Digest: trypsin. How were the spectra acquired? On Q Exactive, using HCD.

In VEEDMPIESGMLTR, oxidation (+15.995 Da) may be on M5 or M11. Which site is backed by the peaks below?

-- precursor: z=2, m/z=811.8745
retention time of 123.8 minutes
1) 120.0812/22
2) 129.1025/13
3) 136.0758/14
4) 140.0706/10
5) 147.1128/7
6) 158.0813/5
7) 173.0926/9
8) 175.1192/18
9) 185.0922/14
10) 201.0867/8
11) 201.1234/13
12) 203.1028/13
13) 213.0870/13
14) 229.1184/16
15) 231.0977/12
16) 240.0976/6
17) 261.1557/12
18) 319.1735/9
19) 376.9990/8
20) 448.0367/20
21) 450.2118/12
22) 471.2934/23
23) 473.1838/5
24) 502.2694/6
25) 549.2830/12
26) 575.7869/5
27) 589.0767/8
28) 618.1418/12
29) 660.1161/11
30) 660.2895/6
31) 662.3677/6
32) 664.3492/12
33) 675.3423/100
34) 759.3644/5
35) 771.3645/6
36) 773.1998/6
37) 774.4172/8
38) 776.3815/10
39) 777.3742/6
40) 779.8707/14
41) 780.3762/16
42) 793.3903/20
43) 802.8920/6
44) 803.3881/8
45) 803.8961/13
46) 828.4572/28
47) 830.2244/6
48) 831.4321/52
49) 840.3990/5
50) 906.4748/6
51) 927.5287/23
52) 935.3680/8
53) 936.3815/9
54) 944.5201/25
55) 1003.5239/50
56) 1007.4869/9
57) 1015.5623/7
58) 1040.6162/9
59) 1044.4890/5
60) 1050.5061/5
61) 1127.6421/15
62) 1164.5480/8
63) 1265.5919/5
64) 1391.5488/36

With the modification on M5 there is a fit to y6 at 664.3492, y7 at 793.3903 and y9 at 1003.5239; with it on M11 there is not. Modification site M5, peptide VEEDM(ox)PIESGMLTR.

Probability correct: 99%
Explained peaks: 175.1192 is y1, 664.3492 is y6, 793.3903 is y7, 906.4748 is y8, 1003.5239 is y9, 502.2694 is y9^2, 575.7869 is y10^2, 1265.5919 is y11, 229.1184 is b2, 473.1838 is b4, 201.1234 is a2